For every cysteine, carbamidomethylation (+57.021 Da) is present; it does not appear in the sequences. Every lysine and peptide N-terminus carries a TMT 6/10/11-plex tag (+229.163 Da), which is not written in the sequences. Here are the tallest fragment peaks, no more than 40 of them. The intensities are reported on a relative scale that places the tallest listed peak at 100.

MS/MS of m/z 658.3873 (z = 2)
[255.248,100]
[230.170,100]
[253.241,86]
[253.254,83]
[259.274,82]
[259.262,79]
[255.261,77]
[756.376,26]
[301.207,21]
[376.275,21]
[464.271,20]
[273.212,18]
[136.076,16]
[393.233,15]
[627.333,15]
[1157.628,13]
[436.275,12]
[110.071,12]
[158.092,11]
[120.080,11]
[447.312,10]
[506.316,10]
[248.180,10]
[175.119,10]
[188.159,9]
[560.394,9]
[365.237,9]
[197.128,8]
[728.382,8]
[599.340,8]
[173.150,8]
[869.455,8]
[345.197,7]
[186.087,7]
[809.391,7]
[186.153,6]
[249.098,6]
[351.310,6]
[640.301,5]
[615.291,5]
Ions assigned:
- imm(Y), 136.076
- tag ion, 230.170
- a1, 273.212
- b1, 301.207
- y1, 376.275
- a2, 436.275
- y2, 447.312
- b2, 464.271
- y3, 560.394
- a3, 599.340
- b3, 627.333
- a4, 728.382
- b4, 756.376
- b5, 869.455
Top hit: AYYELAK [99%]
Elemental formula: C57[13C]8H100N10[15N]2O16
Calculated monoisotopic mass: 1314.7589 Da
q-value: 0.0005
Protein: DnaJ homolog subfamily A member 3 (MGAL_10B015214, A0A8B6CJH6)
Location: 97-103

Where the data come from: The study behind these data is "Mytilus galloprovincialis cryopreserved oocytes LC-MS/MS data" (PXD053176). The biological source of the sample is Mytilus galloprovincialis. Peptides were generated by digestion with trypsin. Acquisition instrument: LTQ Orbitrap Elite.